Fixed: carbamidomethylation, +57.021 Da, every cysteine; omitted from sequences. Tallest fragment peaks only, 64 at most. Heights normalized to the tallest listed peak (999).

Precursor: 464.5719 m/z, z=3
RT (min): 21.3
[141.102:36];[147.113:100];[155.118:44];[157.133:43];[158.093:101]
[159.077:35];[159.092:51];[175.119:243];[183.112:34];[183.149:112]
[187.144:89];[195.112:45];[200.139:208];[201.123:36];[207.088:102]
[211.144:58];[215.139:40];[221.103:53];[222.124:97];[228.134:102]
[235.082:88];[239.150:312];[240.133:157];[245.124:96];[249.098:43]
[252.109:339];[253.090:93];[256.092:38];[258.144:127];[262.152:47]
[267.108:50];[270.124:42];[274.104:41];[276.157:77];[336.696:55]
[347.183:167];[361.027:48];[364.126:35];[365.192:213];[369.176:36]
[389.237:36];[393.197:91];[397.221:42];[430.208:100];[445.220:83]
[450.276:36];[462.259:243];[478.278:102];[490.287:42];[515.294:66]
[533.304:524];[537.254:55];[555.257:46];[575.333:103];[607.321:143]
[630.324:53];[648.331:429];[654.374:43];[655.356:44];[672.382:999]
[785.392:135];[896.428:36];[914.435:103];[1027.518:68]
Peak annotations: 175.119 [y1 +R] | 262.152 [y2 +S] | 533.304 [y5 +ASL] | 648.331 [y6 +D] | 785.392 [y7 +H] | 393.197 [y7 2+] | 914.435 [y8 +E] | 1027.518 [y9 +L] | 252.109 [b2 +HN] | 365.192 [b3 +I] | 478.278 [b4 +L] | 607.321 [b5 +E] | 430.208 [b7 2+ +HD] | 158.093 [y1-NH3] | 245.124 [y2-NH3] | 515.294 [y5-H2O] | 630.324 [y6-H2O] | 896.428 [y8-H2O] | 235.082 [b2-NH3] | 347.183 [b3-H2O] | 159.077 [internal AS] | 183.112 [internal SL-H2O] | 200.139 [internal NI-CO] | 201.123 [internal SL] | 228.134 [internal NI] | 249.098 [internal EH-H2O] | 256.092 [internal DAS-H2O] | 267.108 [internal EH] | 274.104 [internal DAS]
Hits:
* HNILEHDASLSR (confidence 0.99)
Mods: none
Monoisotopic mass: 1390.6953 Da
Mass error: -1.0 ppm
Share of listed intensity explained: 51%
Bond coverage: 8 of 11
Order taken from the database: H1-N2, A8-L10

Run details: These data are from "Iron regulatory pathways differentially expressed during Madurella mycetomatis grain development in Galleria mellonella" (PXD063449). Sample origin: Madurella mycetomatis. Conditions of this sample: strain: MM55; material: mycelia; treatment: iron limitation; time: 7 days; medium: iron-deplete yeast nitrogen base with glucose and glutamine, pH 6.5; extract: SDS lysate, FASP tryptic digest. The peptides come from proteins digested with trypsin. The fragmentation method was HCD, and the measurements were made on Q Exactive.